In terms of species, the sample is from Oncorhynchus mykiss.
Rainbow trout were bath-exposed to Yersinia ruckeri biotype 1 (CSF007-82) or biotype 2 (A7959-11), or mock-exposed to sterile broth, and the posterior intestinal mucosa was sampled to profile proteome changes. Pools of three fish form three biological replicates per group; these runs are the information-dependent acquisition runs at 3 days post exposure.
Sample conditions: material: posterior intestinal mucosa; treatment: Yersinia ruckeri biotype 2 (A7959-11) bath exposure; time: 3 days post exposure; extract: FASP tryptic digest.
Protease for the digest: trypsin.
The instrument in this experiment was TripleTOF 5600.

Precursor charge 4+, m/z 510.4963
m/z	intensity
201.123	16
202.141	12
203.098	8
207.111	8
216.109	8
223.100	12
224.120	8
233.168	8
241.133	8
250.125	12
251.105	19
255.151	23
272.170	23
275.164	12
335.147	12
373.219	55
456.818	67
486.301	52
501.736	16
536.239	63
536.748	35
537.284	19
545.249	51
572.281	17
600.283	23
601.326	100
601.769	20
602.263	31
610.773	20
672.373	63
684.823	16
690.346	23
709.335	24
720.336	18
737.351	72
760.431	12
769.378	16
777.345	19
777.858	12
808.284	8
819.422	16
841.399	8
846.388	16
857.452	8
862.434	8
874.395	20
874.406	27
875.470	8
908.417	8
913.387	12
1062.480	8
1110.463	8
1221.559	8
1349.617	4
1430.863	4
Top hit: GREWAHHGASMFADLTPR
Conf.: confident, 99%
Mods: none
Precursor error: -1.5 ppm
Backbone bonds with an ion: 11 of 17
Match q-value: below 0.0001
Neutral mass: 2037.956 Da
Order not shown by the fragments: G1-A5, G8-A9, P17-R18
Annotation:
272.170  y2
373.219  y3
486.301  y4
601.326  y5
672.373  y6
819.422  y7
720.336  y13(2+)
600.283  b5
737.351  b6
874.406  b7
501.736  b9(2+)
545.249  b10(2+)
610.773  b11(2+)
777.345  b14(2+)
536.239  b10-H2O(2+)
536.748  b10-NH3(2+)
601.769  b11-H2O(2+)
602.263  b11-NH3(2+)
1349.617  b12-H2O